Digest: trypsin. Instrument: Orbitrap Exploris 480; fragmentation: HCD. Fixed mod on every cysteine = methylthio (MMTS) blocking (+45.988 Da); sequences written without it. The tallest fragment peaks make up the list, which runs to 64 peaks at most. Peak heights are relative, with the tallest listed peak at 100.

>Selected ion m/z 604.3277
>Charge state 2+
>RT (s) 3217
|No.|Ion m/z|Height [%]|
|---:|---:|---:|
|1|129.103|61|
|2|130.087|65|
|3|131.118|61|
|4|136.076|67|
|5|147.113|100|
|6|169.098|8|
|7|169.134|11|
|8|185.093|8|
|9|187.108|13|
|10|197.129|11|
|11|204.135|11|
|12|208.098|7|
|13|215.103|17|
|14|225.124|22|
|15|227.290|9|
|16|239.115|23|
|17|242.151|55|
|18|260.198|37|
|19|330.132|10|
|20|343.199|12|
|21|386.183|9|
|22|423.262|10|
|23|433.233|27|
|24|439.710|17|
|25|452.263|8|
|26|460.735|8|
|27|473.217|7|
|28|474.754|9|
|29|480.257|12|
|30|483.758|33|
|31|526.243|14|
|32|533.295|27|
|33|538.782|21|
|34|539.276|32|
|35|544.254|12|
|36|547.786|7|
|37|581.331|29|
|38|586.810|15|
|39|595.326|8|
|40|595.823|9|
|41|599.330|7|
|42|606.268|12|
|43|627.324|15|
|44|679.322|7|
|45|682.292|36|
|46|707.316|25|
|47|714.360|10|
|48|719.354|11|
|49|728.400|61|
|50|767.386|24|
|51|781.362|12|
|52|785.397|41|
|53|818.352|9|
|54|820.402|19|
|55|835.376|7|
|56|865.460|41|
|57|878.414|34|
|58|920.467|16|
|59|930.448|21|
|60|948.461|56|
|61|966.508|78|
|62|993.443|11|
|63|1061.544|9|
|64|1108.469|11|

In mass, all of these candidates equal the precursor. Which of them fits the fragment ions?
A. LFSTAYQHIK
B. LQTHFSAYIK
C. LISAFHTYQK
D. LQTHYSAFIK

B, LQTHFSAYIK. Matching b and y ions: 5 for A, 18 for B, 4 for C and 13 for D.

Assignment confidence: 99%
Interpreted peaks: y1 (147.11), y8 (966.51), immonium Y (136.08), y1-NH3 (130.09), y1-H2O (129.10), y6 (728.40), b8 (948.46), b2 (242.15), y7 (865.46), b7 (785.40), y2 (260.20), y8^2 (483.76), y9-NH3^2 (539.28), y5 (581.33), y7^2 (433.23), b7-H2O (767.39), int. TH (239.12), b2-NH3 (225.12), b8-H2O (930.45), y9-H2O^2 (538.78), a8 (920.47), b5 (627.32), b4 (480.26), b3 (343.20), b6 (714.36), y3 (423.26), b9 (1061.54), prec-H2O^2 M+1 (595.82), y8-H2O^2 (474.75), int. THF (386.18), prec-H2O^2 (595.33), a4 (452.26), a5 (599.33), int. THFS (473.22), y9^2 (547.79)